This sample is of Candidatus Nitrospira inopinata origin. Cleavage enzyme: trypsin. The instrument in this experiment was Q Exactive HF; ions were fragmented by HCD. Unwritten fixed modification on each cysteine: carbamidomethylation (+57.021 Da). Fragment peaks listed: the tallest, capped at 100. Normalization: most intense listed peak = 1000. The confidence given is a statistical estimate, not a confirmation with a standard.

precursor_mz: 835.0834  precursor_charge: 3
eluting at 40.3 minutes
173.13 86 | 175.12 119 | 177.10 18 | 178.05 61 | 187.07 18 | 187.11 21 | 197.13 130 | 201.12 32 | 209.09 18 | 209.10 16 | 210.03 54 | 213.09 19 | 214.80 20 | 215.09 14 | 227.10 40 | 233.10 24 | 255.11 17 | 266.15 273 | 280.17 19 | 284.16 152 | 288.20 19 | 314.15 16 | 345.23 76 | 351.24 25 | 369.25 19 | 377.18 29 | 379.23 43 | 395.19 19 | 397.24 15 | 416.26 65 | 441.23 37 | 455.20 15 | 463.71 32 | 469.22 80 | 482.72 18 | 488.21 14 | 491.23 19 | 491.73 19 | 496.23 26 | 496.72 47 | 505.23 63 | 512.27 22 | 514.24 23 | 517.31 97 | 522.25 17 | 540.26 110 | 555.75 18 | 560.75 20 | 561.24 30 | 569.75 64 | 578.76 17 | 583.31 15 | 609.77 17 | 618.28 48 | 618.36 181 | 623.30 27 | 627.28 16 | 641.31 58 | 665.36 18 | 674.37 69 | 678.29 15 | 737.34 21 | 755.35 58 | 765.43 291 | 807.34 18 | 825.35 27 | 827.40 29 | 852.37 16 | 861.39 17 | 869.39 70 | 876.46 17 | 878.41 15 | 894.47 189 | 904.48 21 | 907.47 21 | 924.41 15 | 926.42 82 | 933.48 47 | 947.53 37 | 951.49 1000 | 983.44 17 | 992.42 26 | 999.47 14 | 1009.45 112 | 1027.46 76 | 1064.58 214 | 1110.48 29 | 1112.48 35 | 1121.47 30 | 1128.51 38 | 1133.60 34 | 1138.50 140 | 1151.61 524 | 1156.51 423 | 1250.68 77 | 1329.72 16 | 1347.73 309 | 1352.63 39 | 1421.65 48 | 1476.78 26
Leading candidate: MTVHATNNGTEPVSIGEFTTAGIR [0.99]
Modifications: none
Formula: C106H171N31O37S
Calculated monoisotopic mass: 2502.2173 Da
Precursor mass error: +4.4 ppm
Cleavages seen: 21 of 23
Organism: Candidatus Nitrospira
Stretches of unproven order: M1-T2, V3-H4
Annotated peaks: 173.13 is internal-TV-CO, 175.12 is y1, 187.07 is internal-GE, 187.11 is internal-VS, 197.13 is internal-PV, 201.12 is internal-TV, 209.09 is internal-EP-H2O, 209.10 is internal-HA, 215.09 is b2-H2O, 227.10 is internal-EP, 233.10 is b2, 266.15 is internal-PVS-H2O, 284.16 is internal-PVS, 288.20 is y2, 314.15 is b3-H2O, 345.23 is y3, 397.24 is internal-PVSI, 416.26 is y4, 441.23 is a4, 455.20 is b9-NH3²⁺, 463.71 is b9²⁺, 469.22 is b4, 505.23 is b10-H2O²⁺, 512.27 is a5, 514.24 is b10²⁺, 517.31 is y5, 522.25 is b5-H2O, 540.26 is b5, 569.75 is b11-H2O²⁺, 578.76 is b11²⁺, 583.31 is internal-PVSIGE, 618.28 is b12-H2O²⁺, 618.36 is y6, 623.30 is b6-H2O, 627.28 is b12²⁺, 641.31 is b6, 665.36 is y13-H2O²⁺, 674.37 is y13²⁺, 737.34 is b7-H2O, 755.35 is b7, 765.43 is y7, 852.37 is b8-NH3, 869.39 is b8, 876.46 is y8-H2O, 894.47 is y8, 926.42 is b9, 933.48 is y9-H2O, 951.49 is y9, 999.47 is a10, 1009.45 is b10-H2O, 1027.46 is b10, 1064.58 is y10, 1128.51 is a11, 1133.60 is y11-H2O, 1138.50 is b11-H2O, 1151.61 is y11, 1156.51 is b11, 1250.68 is y12, 1329.72 is y13-H2O, 1347.73 is y13, 1352.63 is b13, 1421.65 is b14-H2O, 1476.78 is y14